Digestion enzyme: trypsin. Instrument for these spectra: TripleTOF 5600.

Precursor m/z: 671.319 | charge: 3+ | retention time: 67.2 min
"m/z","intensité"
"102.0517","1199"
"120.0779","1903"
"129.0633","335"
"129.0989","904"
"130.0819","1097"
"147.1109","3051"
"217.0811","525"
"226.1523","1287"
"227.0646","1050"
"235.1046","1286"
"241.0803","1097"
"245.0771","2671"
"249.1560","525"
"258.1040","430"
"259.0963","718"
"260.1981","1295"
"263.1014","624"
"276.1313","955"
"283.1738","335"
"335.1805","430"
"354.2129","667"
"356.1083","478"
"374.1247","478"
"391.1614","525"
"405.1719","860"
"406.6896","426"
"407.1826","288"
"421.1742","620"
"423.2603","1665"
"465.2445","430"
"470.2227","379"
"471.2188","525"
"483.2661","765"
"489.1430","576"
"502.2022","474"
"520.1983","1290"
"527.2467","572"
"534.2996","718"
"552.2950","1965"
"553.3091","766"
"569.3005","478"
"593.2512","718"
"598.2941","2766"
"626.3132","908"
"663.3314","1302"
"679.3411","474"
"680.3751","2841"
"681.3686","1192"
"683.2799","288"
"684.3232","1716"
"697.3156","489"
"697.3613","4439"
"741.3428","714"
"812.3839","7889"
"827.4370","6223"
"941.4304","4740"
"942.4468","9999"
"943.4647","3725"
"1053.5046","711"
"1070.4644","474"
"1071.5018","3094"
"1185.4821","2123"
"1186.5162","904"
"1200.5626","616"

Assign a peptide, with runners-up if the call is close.
AGPKEDVDEEDFQEYLK
ID confidence: confident
Also possible: none found

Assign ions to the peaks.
[(120.0779, "Imm-F"), (129.0633, "b2"), (147.1109, "y1"), (217.0811, "int. ED-CO"), (227.0646, "int. ED-H2O"), (245.0771, "int. ED"), (260.1981, "y2"), (263.1014, "int. DF"), (354.2129, "b4"), (391.1614, "int. DFQ"), (406.6896, "b8²⁺"), (421.1742, "int. QEY"), (423.2603, "y3"), (465.2445, "b5-H2O"), (470.2227, "int. PKED"), (471.2188, "b9²⁺"), (527.2467, "y8-H2O²⁺"), (534.2996, "y4-H2O"), (552.2950, "y4"), (593.2512, "b11²⁺"), (598.2941, "b6"), (663.3314, "y5-NH3"), (679.3411, "b7-H2O"), (684.3232, "int. PKEDVD"), (697.3613, "b7"), (812.3839, "b8"), (827.4370, "y6"), (941.4304, "b9"), (942.4468, "y7"), (1053.5046, "y8-H2O"), (1070.4644, "b10"), (1071.5018, "y8"), (1185.4821, "b11"), (1200.5626, "y9")]

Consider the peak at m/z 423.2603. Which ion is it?
Identity of m/z 423.2603: y3 - the last 3 residues (YLK), charge 1+.

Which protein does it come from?
Sigma 54 modulation/S30EA ribosomal protein C-terminal domain-containing protein (CHLRE_05g237450v5, A0A2K3DSW0), residues 181 to 197.

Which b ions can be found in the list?
b2, b4, b6, b7, b8, b9, b10 and b11.